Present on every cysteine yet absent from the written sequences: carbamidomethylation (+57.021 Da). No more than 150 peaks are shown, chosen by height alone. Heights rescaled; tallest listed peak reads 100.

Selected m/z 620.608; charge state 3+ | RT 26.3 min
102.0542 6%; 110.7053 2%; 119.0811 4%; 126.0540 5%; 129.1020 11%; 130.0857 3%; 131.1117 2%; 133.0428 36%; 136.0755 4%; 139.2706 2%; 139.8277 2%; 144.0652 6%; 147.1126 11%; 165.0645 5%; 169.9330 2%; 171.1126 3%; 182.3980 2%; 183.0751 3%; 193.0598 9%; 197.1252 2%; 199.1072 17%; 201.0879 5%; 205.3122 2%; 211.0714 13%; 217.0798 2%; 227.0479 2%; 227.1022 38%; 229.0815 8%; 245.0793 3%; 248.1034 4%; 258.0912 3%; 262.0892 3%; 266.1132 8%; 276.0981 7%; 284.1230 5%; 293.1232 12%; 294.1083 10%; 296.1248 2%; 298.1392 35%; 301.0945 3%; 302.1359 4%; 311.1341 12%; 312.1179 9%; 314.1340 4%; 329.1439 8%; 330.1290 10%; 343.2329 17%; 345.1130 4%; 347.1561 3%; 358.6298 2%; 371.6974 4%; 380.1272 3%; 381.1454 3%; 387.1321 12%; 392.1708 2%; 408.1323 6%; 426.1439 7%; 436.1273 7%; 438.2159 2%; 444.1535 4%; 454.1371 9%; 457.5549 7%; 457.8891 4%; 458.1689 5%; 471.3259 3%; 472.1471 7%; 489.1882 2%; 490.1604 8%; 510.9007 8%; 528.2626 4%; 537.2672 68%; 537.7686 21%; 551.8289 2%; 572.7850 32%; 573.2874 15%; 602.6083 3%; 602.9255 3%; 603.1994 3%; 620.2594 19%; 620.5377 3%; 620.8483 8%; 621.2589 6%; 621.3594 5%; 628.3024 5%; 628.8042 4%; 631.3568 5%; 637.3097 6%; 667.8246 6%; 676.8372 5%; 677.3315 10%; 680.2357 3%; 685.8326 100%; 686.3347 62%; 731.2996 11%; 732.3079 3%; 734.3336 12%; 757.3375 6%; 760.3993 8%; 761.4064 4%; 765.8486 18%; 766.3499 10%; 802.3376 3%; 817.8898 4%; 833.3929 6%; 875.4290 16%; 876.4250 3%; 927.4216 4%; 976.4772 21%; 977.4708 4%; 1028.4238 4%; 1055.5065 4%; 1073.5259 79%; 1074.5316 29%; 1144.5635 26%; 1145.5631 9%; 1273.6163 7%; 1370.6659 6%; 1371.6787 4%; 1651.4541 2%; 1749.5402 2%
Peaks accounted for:
147.1126	y1
343.2329	y3
471.3259	y4
631.3568	y5
760.3993	y6
875.4290	y7
438.2159	y7^2
976.4772	y8
1073.5259	y9
537.2672	y9^2
1144.5635	y10
572.7850	y10^2
1273.6163	y11
637.3097	y11^2
1370.6659	y12
685.8326	y12^2
765.8486	y13^2
510.9007	y13^3
229.0815	b2
330.1290	b3
490.1604	b4
129.1020	y1-H2O
130.0857	y1-NH3
371.6974	y6-H2O^2
1055.5065	y9-H2O
528.2626	y9-H2O^2
628.3024	y11-H2O^2
757.3375	y13-NH3^2
211.0714	b2-H2O
312.1179	b3-H2O
472.1471	b4-H2O
144.0652	a1
201.0879	a2
302.1359	a3
171.1126	int. PT-CO
199.1072	int. PT
217.0798	int. TD
227.1022	int. PE
258.0912	int. CP
296.1248	int. PTD-H2O
298.1392	int. PEA
314.1340	int. PTD
387.1321	int. CPE
458.1689	int. CPEA
731.2996	int. PTDECK
102.0542	E immonium
133.0428	C(cam) immonium
537.7686	y9^2 13C
573.2874	y10^2 13C
628.8042	y11-H2O^2 13C
686.3347	y12^2 13C
732.3079	int. PTDECK 13C
761.4064	y6 13C
766.3499	y13^2 13C
876.4250	y7 13C
1074.5316	y9 13C
1145.5631	y10 13C
1371.6787	y12 13C
Peptide: (+42.01)-EGTCPEAPTDECKPVK - confident
Modified residues: acetylation on the N-terminus
Formula: C76H122N20O30S2
Calculated monoisotopic mass: 1858.8077 Da
Intensity explained: 74%
Cleavages seen: 13 of 15
From protein: Serotransferrin (TF, P02787)
Position in protein: 347-362

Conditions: Sample origin: Homo sapiens. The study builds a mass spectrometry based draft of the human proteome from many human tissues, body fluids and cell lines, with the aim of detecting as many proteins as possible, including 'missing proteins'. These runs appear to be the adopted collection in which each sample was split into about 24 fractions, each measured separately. Digested with trypsin. Ions fragmented via HCD.